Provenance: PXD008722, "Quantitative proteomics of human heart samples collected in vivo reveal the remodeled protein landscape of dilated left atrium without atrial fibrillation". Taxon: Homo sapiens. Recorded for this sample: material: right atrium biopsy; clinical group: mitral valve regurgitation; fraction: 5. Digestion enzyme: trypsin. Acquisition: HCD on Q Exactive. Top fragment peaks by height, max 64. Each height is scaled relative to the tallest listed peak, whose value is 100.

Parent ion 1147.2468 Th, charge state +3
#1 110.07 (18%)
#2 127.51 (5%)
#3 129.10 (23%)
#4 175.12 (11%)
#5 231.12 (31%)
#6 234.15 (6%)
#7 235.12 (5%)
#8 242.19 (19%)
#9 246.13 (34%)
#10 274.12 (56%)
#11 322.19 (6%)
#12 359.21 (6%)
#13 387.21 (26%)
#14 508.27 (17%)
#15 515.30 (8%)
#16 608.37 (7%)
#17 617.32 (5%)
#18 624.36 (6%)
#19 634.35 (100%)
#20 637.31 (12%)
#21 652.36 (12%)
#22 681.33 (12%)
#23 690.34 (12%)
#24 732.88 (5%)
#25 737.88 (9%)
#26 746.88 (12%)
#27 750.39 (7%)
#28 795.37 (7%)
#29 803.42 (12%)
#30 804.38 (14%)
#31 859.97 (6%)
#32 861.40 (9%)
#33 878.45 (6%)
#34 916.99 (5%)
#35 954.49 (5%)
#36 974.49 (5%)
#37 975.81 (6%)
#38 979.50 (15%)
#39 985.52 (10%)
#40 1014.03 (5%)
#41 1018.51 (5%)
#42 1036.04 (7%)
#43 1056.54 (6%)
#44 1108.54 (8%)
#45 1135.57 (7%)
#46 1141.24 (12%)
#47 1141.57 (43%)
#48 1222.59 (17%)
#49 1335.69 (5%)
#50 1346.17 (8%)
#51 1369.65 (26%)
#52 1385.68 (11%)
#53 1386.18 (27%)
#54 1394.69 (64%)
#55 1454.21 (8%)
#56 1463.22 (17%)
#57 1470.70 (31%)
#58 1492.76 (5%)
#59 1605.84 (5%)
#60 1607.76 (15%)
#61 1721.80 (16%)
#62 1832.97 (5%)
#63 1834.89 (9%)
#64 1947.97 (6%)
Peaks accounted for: {"110.07": "Imm-H", "175.12": "y1+", "235.12": "internal-HP", "242.19": "internal-IK", "246.13": "a2+", "274.12": "b2+", "322.19": "y2+", "359.21": "a3+", "387.21": "b3+", "508.27": "y3+", "515.30": "b4+", "624.36": "a5+", "634.35": "b5-H2O+", "637.31": "y4+", "652.36": "b5+", "681.33": "b12-H2O++", "690.34": "b12++", "737.88": "b13-H2O++", "746.88": "b13++", "750.39": "y5+", "795.37": "y12-H2O++", "803.42": "b14++", "804.38": "y12++", "859.97": "b15++", "861.40": "y13++", "878.45": "y6+", "916.99": "b16++", "974.49": "y15++", "979.50": "y7+", "985.52": "b17++", "1018.51": "y25+++", "1036.04": "b18++", "1108.54": "y8+", "1141.24": "precursor-H2O+++", "1141.57": "precursor-NH3+++", "1222.59": "y9+", "1346.17": "y22++", "1369.65": "y10+", "1385.68": "y23-H2O++", "1386.18": "y23-NH3++", "1394.69": "y23++", "1454.21": "y24-H2O++", "1463.22": "y24++", "1470.70": "y11+", "1492.76": "b13+", "1605.84": "b14+", "1607.76": "y12+", "1721.80": "y13+", "1832.97": "b16+", "1834.89": "y14+", "1947.97": "y15+"}
Shortlist:
* C(+57.02)IIKHPNGTQETILLNHTFNETQIEWFR (very strong)
Modified residues: carbamidomethylation on C1 | Mass error: +1.2 ppm | Backbone bonds with an ion: 21 of 27 | Neutral mass: 3438.719 Da